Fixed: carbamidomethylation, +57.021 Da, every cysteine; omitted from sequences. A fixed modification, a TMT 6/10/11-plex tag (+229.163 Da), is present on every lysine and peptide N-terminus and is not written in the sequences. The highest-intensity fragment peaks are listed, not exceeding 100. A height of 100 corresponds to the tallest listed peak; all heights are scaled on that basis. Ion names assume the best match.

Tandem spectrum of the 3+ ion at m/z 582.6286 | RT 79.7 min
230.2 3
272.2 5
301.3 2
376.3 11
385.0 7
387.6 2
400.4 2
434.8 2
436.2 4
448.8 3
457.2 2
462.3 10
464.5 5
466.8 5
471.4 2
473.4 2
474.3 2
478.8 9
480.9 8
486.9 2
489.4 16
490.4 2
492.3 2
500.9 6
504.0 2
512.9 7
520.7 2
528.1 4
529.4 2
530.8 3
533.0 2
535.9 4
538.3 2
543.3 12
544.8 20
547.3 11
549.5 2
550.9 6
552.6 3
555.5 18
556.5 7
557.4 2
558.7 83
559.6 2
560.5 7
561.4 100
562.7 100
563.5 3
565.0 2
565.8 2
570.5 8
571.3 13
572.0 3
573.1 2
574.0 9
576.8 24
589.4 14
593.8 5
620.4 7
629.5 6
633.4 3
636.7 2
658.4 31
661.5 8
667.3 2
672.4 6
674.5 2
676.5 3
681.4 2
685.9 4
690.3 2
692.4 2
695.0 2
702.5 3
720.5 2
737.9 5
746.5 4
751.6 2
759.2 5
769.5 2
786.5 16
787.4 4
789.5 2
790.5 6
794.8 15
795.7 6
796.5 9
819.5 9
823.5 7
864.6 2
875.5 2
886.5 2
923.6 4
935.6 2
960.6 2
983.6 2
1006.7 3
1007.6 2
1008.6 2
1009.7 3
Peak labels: y2 at 272.2, y4 at 571.3, y5 at 658.4, y6 at 786.5, y7 at 923.6, y7²⁺ at 462.3, b2 at 474.3, b3 at 589.4, b4 at 676.5, b5 at 823.5, b6²⁺ at 480.9, b7²⁺ at 544.8, b9²⁺ at 681.4, b10²⁺ at 737.9, a3 at 561.4, precursor-H2O³⁺ at 576.8, y6+i at 787.4
Leading candidate: MIDSM[+15.9949]HQSWLPR (confident, 98%)
Bond coverage: 9 of 11; Protein match: ATP-dependent RNA helicase DDX51 (DDX51, Q8N8A6); Species: Homo sapiens

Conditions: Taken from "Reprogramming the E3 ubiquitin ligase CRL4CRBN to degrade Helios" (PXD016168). Material from Homo sapiens was analysed. Conditions of this sample: run type: fraction series; strain: Jurkat; material: cells; health: T-cell acute lymphoblastic leukemia cell line; time: 4 hours; tmt channels: vehicle (DMSO) x3, ALV1 1 µM, ALV2 1 µM; fraction: 18. The protease used was trypsin. For these measurements the instrument was Orbitrap Fusion Lumos and fragmentation was done by CID. Fragment tolerance: 0.5 m/z.